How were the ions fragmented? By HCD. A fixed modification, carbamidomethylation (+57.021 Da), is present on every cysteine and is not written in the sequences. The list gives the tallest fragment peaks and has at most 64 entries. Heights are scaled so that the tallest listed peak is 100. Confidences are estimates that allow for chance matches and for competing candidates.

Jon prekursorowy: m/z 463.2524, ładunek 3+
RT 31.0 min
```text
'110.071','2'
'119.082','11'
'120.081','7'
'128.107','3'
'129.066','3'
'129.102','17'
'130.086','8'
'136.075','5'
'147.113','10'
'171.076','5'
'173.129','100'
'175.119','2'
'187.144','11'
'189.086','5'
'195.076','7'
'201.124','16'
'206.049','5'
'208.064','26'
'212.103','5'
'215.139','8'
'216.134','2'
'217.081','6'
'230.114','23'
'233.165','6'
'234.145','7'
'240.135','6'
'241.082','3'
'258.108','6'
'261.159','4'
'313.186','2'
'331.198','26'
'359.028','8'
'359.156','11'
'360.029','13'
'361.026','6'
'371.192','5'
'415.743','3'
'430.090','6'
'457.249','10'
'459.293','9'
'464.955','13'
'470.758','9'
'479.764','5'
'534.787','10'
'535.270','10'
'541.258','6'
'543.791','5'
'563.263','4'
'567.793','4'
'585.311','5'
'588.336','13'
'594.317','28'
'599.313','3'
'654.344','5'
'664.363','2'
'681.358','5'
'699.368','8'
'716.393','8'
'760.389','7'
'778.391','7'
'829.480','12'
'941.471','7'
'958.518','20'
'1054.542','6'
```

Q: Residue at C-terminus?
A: Lysine [K].

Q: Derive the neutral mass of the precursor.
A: 1386.735 Da = 3 × (m/z − 1.00728).

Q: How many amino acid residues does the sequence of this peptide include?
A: Its length is 12 residues.

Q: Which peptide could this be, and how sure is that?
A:
#1 SLTQELQEKPSK | almost certain, 99%

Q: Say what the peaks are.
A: y1-H2O (129.10), y1-NH3 (130.09), y1 (147.11), a2 (173.13), int LT-CO (187.14), b2 (201.12), int TQ-H2O (212.10), int LT (215.14), y2-H2O (216.13), int TQ (230.11), y2 (234.15), int QE (258.11), y3-H2O (313.19), y3 (331.20), int TQE (359.16), int QEL (371.19), precursor-H2O^3+ (457.25), y4 (459.29), y8-H2O^2+ (470.76), y8^2+ (479.76), y9-H2O^2+ (534.79), b5-H2O (541.26), y9^2+ (543.79), y10-H2O^2+ (585.31), y5 (588.34), y10^2+ (594.32), b6-H2O (654.34), y6-NH3 (699.37), y6 (716.39), y7 (829.48), y8 (958.52)

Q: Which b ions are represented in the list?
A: b2.

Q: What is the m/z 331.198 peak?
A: At m/z 331.198: y3, corresponding to the last 3 residues (PSK), charge 1+.